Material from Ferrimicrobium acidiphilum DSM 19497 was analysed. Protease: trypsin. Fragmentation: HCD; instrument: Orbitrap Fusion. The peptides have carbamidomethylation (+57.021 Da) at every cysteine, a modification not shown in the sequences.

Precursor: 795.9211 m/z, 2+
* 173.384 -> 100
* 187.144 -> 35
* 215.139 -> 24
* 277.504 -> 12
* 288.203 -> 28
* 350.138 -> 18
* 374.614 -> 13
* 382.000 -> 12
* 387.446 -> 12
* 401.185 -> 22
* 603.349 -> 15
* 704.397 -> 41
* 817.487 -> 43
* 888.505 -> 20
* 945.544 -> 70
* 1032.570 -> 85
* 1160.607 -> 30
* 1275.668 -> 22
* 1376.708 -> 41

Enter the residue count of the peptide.
15 residues long.

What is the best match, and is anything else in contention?
TLTDQSGALTTVDLR
Match probability: 99%

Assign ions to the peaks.
288.203 [y(2)+]; 603.349 [y(5)+]; 704.397 [y(6)+]; 817.487 [y(7)+]; 888.505 [y(8)+]; 945.544 [y(9)+]; 1032.570 [y(10)+]; 1160.607 [y(11)+]; 1275.668 [y(12)+]; 1376.708 [y(13)+]; 215.139 [b(2)+]; 187.144 [a(2)+]